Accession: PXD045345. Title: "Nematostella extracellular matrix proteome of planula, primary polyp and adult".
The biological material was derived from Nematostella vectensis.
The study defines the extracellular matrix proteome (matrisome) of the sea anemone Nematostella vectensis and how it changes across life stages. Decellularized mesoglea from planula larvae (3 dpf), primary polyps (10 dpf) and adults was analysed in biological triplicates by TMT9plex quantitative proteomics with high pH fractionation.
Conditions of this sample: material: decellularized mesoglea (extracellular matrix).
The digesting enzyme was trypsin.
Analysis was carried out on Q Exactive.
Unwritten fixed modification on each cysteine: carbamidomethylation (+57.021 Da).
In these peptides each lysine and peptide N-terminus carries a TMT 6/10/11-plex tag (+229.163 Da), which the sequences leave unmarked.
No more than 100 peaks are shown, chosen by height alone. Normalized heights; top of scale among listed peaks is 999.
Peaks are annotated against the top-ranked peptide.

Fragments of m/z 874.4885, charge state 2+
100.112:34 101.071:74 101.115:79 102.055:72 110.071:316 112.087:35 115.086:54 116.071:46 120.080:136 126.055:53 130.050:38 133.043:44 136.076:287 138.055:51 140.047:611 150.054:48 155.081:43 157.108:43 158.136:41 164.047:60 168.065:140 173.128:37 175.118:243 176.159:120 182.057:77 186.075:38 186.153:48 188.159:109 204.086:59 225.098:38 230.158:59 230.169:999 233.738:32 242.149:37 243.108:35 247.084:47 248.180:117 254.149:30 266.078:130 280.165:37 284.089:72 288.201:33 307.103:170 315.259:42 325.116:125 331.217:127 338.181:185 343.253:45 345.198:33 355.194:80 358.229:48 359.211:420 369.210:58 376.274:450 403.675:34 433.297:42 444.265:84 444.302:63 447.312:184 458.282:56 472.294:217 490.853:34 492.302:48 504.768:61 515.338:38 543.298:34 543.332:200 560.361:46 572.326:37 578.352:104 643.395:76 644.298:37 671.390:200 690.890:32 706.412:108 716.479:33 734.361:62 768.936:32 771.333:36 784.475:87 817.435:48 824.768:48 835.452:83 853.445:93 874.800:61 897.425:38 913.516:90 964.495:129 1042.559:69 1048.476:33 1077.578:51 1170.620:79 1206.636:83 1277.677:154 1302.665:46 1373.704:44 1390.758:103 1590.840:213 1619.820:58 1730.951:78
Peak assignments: 376.27 [y1 +K], 447.31 [y2 +A], 578.35 [y3 +M], 706.41 [y4 +Q], 835.45 [y5 +E], 964.50 [y6 +E], 1077.58 [y7 +L], 359.21 [b1 +E], 472.29 [b2 +L], 543.33 [b3 +A], 671.39 [b4 +Q], 784.48 [b5 +L], 913.52 [b6 +E], 1042.56 [b7 +E], 1170.62 [b8 +Q], 817.44 [y5-18], 331.22 [a1], 444.30 [a2], 515.34 [a3], 643.40 [a4], 101.07 [Q immonium], 102.06 [E immonium], 230.17 [cleaved tag]
Proposed sequence: ELAQLEEQMAK - 0.99
Formula: C70[13C]8H132N16[15N]2O24S; Calculated monoisotopic mass: 1746.9592 Da; Mass error: +1.9 ppm; Cleavages seen: 10 of 10; Protein: Leucine zipper transcription factor-like protein 1 (NEMVEDRAFT_v1g91032, A7RRK9); Taxon: Nematostella vectensis; Measured neutral mass: 1746.962 Da